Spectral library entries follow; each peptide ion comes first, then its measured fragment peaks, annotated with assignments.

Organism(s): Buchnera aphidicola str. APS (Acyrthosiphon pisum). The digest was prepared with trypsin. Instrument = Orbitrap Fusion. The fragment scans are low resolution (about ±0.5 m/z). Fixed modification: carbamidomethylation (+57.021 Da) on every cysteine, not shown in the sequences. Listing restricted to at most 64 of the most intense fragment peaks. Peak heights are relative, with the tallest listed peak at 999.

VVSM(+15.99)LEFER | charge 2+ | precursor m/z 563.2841
110.25 -- 51
120.04 -- 113 "imm(F)"
129.17 -- 160
130.14 -- 50
136.12 -- 167
143.14 -- 81
147.13 -- 60
154.05 -- 94
155.13 -- 74
159.09 -- 48
171.08 -- 842 "a(2)+"
172.16 -- 46
173.15 -- 55
175.18 -- 166 "y(1)+"
183.10 -- 51
185.11 -- 59
187.23 -- 45
199.15 -- 278 "b(2)+"
200.12 -- 62
201.22 -- 64
217.16 -- 63
226.12 -- 55
234.27 -- 62
235.08 -- 165
244.15 -- 52
249.21 -- 80
261.12 -- 47
286.26 -- 63 "b(3)+"
304.11 -- 67 "y(2)+"
348.30 -- 74
371.42 -- 60
372.45 -- 52
420.87 -- 58 "y(6)++"
423.13 -- 46
432.36 -- 163
434.27 -- 59 "y(3)-NH3+"
451.23 -- 188 "y(3)+"
464.28 -- 158 "y(7)++"
472.56 -- 52
481.84 -- 49
483.61 -- 49
519.07 -- 64
525.33 -- 57
531.24 -- 63
554.27 -- 54
580.34 -- 329 "y(4)+"
581.40 -- 53 "y(4)+ 13C"
593.70 -- 47
607.36 -- 50
611.38 -- 46
620.46 -- 62
663.33 -- 46
693.41 -- 540 "y(5)+"
694.49 -- 98 "y(5)+ 13C"
776.55 -- 118
777.46 -- 53
840.42 -- 116 "y(6)+"
863.50 -- 999
864.51 -- 281
909.45 -- 49 "y(7)-H2O+"
927.50 -- 753 "y(7)+"
928.49 -- 176 "y(7)+ 13C"
962.64 -- 98
1026.54 -- 61 "y(8)+"
Probability correct: 99%